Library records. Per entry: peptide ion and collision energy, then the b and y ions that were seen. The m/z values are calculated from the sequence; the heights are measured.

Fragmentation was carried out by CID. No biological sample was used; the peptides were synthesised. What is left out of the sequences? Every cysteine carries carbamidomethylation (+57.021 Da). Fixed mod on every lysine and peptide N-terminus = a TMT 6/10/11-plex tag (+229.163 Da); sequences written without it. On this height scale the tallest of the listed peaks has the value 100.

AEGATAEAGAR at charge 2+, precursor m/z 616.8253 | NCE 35
-----
175.119,3 y1
246.156,1 y2
301.207,17 b1
303.178,2 y3
373.693,1 y8++
374.215,87 y4
402.204,13 y9++
430.250,48 b2
487.271,10 b3
503.257,6 y5
558.308,22 b4
574.294,7 y6
659.356,22 b5
675.342,11 y7
730.393,33 b6
746.379,9 y8
803.401,57 y9
859.436,100 b7
930.473,20 b8
932.443,29 y10
987.494,19 b9
1058.532,24 b10
-----

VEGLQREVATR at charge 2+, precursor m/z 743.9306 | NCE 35
-----
276.167,6 y2
329.239,21 b1
347.204,6 y3
430.241,9 y7++
446.272,76 y4
456.777,12 b6++
458.281,68 b2
515.303,100 b3
521.298,6 b7++
570.832,21 b8++
575.315,24 y5
579.815,15 y10++
606.351,9 b9++
628.387,18 b4
656.875,47 b10++
731.416,12 y6
756.445,9 b5
859.474,3 y7
912.546,12 b6
1029.580,56 y9
1041.589,41 b7
1140.657,6 b8
1158.623,12 y10
1312.742,44 b10
-----

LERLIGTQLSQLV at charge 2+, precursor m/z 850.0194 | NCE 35
-----
343.254,2 b1
472.297,2 b2
506.821,1 b7++
570.851,9 b8++
627.393,13 b9++
628.398,5 b3
670.909,17 b10++
687.404,2 y6
734.938,100 b11++
741.482,9 b4
788.451,2 y7
791.480,59 b12++
854.566,3 b5
911.588,3 b6
958.557,1 y9
1012.635,3 b7
1140.694,5 b8
1227.742,3 y11
1253.778,8 b9
1340.810,6 b10
1356.785,3 y12
1468.869,3 b11
-----

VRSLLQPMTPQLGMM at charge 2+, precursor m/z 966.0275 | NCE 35
-----
329.239,1 b1
451.204,6 y4
485.340,2 b2
512.329,3 b7++
572.372,2 b3
577.849,5 b8++
579.263,1 y5
628.373,15 b9++
676.316,40 y6
676.900,9 b10++
685.456,7 b4
740.929,45 b11++
777.363,9 y7
797.471,32 b12++
798.540,23 b5
801.912,1 y14++
825.982,71 b13++
891.502,46 b14++
908.404,2 y8
926.598,100 b6
1005.457,32 y9
1023.651,2 b7
1133.515,4 y10
1154.692,17 b8
1255.739,59 b9
1480.851,6 b11
1602.816,2 y14
-----

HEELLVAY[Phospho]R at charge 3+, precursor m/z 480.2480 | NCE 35
-----
175.119,1 y1
248.639,1 b2++
294.631,12 y4++
313.161,16 b3++
351.173,11 y5++
367.229,3 b1
369.703,93 b4++
407.715,2 y6++
418.149,14 y2
426.245,100 b5++
489.186,52 y3
511.298,7 b7++
588.254,69 y4
625.314,12 b3
632.812,1 b8++
701.338,17 y5
738.398,27 b4
814.422,3 y6
851.482,14 b5
-----

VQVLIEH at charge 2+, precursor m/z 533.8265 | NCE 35
-----
156.077,14 y1
285.119,14 y2
329.239,3 b1
398.203,10 y3
457.297,13 b2
511.287,16 y4
556.366,19 b3
610.356,1 y5
669.450,49 b4
738.414,2 y6
782.534,65 b5
911.576,100 b6
-----

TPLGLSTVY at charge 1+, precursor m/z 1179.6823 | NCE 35
-----
331.218,3 b1
541.355,14 b3
598.376,22 b4
711.460,39 b5
798.492,33 b6
849.472,39 y8
899.540,64 b7
998.608,100 b8
-----

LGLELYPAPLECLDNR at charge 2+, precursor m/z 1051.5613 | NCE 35
-----
343.254,5 b1
400.276,8 b2
513.360,12 b3
642.402,49 b4
677.304,10 y5
755.486,54 b5
806.346,3 y6
918.550,67 b6
919.430,27 y7
1015.603,4 b7
1016.483,17 y8
1086.640,15 b8
1087.520,12 y9
1184.573,100 y10
1296.776,3 b10
1347.636,31 y11
1425.819,7 b11
1460.720,18 y12
1585.850,1 b12
1589.763,8 y13
1698.934,1 b13
1702.847,2 y14
1759.868,8 y15
1813.961,14 b14
1928.004,2 b15
-----

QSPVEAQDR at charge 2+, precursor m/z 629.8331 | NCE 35
-----
290.146,3 y2
358.229,48 b1
359.180,11 y6++
418.204,7 y3
445.261,45 b2
451.222,2 y8++
489.242,82 y4
542.314,7 b3
618.284,10 y5
641.382,25 b4
717.353,4 y6
770.425,100 b5
814.405,56 y7
841.462,22 b6
901.437,62 y8
969.520,17 b7
1084.547,82 b8
-----

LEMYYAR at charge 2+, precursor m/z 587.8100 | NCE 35
-----
175.119,12 y1
246.156,3 y2
343.254,21 b1
409.219,5 y3
472.297,58 b2
572.283,12 y4
603.337,39 b3
703.323,58 y5
766.401,100 b4
832.366,50 y6
929.464,74 b5
1000.501,61 b6
-----